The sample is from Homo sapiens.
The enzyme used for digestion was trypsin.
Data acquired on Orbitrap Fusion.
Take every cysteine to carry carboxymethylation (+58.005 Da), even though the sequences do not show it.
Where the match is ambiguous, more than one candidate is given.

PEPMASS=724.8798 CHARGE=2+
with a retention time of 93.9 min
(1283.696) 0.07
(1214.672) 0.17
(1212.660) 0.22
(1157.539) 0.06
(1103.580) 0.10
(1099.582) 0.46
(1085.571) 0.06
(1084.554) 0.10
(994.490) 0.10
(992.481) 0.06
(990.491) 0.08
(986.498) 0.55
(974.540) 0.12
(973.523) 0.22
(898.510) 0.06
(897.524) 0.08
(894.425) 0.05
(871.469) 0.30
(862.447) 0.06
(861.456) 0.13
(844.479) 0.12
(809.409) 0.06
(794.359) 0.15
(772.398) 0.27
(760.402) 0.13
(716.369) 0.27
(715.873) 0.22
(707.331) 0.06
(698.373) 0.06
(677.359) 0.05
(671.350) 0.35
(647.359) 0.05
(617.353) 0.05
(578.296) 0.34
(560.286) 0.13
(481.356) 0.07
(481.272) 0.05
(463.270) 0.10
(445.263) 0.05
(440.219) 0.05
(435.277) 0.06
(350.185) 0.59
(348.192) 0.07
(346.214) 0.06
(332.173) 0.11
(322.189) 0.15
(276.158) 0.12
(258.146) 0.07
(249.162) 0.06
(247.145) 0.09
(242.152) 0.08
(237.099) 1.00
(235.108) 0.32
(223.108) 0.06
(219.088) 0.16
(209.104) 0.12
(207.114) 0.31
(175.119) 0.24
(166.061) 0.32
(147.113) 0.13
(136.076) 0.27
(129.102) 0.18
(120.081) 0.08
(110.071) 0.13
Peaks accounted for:
175.119,y1
671.350,y6
772.398,y7
871.469,y8
986.498,y9
1099.582,y10
1212.660,y11
1283.696,y12
166.061,b1
237.099,b2
350.185,b3
463.270,b4
578.296,b5
677.359,b6
219.088,b2-H2O
332.173,b3-H2O
445.263,b4-H2O
560.286,b5-H2O
760.402,b7-H2O
209.104,a2
322.189,a3
715.873,parent-H2O(2+)
716.369,parent-NH3(2+)
110.071,immonium H
Top hit: (+27.99)-HALLDVTPNAVDR
Est. probability: 0.85
Molecular formula: C62H101N19O21
Monoisotopic mass: 1447.7419 Da
Precursor error: +2.1 ppm
Share of listed intensity explained: 61%
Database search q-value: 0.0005
Protein: Tight junction protein 1 (TJP1, Q07157)
Order not fixed by the main ion series: P8-D12